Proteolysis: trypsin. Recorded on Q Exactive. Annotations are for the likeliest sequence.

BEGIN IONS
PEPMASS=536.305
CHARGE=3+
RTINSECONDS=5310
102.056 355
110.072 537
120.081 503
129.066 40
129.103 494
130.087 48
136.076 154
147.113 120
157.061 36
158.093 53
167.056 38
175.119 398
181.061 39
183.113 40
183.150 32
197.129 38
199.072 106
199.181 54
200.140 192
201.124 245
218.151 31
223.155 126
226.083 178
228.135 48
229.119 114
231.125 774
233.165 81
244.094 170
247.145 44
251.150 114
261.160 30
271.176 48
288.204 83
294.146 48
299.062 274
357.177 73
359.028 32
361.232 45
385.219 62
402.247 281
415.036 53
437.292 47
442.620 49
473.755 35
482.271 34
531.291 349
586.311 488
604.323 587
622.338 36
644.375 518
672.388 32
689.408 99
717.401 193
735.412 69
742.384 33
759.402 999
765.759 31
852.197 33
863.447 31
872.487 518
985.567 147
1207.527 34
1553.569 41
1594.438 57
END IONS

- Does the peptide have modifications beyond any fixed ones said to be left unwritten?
  None.

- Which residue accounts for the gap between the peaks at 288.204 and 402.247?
  A residue mass of 114.043, that of asparagine (N), matches the observed gap of 114.043.

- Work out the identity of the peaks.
  175.119 (y1 +R); 288.204 (y2 +I); 402.247 (y3 +N); 531.291 (y4 +E); 644.375 (y5 +I); 759.402 (y6 +D); 872.487 (y7 +I); 985.567 (y8 +I); 244.094 (b2 +EN); 357.177 (b3 +I); 622.338 (b5 +KH); 735.412 (b6 +I); 482.271 (b8^2+ +ID); 158.093 (y1-NH3); 271.176 (y2-NH3); 385.219 (y3-NH3); 226.083 (b2-H2O); 604.323 (b5-H2O); 717.401 (b6-H2O); 473.755 (b8-NH3^2+); 102.056 (a1); 200.140 (internal NI-CO); 201.124 (internal ID-CO); 223.155 (internal HI-CO); 228.135 (internal NI); 229.119 (internal ID); 251.150 (internal HI); 110.072 (imm H)

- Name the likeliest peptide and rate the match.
  1. ENIKHIIDIENIR 99%

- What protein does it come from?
  Cytoplasmic filament protein A (HMPREF9195_01618, A0AA87TEN0, Treponema medium), residues 322 to 334.

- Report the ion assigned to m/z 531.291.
  The signal at m/z 531.291 corresponds to y4, namely the last 4 residues (ENIR), charge 1+.

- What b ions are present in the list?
  b2, b3, b5, b6 and b8.